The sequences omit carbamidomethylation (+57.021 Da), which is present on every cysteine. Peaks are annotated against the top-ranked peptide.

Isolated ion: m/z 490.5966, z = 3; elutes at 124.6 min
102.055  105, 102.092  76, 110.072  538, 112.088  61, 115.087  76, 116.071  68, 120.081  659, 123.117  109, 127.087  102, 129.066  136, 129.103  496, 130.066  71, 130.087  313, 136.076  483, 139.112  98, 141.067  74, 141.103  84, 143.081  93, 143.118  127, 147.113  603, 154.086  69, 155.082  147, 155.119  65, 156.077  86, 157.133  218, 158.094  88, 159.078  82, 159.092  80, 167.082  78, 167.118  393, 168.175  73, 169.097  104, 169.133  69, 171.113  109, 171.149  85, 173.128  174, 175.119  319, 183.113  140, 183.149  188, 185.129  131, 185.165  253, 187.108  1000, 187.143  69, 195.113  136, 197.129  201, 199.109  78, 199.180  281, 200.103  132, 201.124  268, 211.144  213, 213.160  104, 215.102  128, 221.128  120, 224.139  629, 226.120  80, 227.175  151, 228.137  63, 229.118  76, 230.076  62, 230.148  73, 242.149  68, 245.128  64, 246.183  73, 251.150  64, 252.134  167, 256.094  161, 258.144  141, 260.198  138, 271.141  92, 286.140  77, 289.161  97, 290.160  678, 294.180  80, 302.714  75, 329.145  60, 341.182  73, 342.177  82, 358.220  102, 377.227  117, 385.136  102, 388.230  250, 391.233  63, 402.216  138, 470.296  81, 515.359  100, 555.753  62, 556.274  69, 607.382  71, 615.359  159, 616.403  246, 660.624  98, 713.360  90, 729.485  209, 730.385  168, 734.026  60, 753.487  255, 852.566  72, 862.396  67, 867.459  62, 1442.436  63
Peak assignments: 175.12 (y1) | 388.23 (y3) | 730.39 (y6) | 615.36 (y5) | 129.07 (b2) | 200.10 (b3) | 289.16 (y2) | 271.14 (b4) | 713.36 (y6-17) | 158.09 (y1-17) | 342.18 (b5) | 556.27 (b7) | 112.09 (Imm-R-17)
Rank 1: AGAAAVDAIDNLVNR
Estimated probability: 0.90
Modifications: none
Chemical formula: C61H104N20O22
Monoisotopic mass: 1468.7634 Da
Bonds covered: 10 of 14
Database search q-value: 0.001
Order not shown by the fragments: A1-G2, V6-D7, A8-I9, N11-L12

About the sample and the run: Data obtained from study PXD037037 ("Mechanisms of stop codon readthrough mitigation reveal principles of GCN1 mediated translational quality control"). The study's record names Caenorhabditis elegans and Homo sapiens. The peptides result from digestion with trypsin. Mass spectrometer Q Exactive HF, fragmentation HCD.